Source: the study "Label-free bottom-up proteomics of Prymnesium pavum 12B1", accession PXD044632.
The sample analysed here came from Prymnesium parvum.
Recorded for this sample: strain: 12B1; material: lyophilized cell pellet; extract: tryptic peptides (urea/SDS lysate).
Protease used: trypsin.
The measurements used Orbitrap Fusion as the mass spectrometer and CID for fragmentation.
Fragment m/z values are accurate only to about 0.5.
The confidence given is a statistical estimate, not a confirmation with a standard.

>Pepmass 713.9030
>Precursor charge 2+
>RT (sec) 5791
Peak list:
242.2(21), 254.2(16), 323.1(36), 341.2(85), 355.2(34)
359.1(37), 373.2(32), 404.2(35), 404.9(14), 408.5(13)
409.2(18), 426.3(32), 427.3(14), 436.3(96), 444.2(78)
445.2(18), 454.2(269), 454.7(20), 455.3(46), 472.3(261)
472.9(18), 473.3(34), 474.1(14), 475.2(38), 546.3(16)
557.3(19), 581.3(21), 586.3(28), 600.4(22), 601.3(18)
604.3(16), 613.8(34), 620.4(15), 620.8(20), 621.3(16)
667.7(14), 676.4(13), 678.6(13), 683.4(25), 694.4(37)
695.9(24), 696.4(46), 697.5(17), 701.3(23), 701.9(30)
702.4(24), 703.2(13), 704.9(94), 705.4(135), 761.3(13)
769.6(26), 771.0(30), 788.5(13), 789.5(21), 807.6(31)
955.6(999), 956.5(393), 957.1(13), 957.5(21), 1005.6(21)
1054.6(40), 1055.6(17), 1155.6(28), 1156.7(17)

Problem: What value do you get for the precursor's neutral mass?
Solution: Mass (neutral) 1425.791 Da, computed as (m/z − 1.00728) × 2.

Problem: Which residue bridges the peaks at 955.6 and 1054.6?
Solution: The step is 99.0; valine (V) has residue mass 99.1 and matches it.

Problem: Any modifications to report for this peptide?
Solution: No.

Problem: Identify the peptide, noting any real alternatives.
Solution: LSATVPAQLAAWAK
Assignment confidence: firm, 99%

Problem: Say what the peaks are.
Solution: 955.6 = y9; 956.5 = y9 isotope; 454.2 = b5-H2O; 472.3 = b5; 704.9 = precursor-H2O^2+; 444.2 = a5; 1054.6 = y10; 475.2 = y4; 404.2 = y3; 355.2 = b4-H2O; 613.8 = y12^2+; 373.2 = b4; 1155.6 = y11; 1005.6 = b11-H2O; 1055.6 = y10 isotope; 1156.7 = y11 isotope; 546.3 = y5

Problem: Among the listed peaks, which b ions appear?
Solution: b4 and b5.

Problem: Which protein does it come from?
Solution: LOV domain-containing protein (AB1Y20_009768, A0AB34K2J2), residues 2848 to 2861.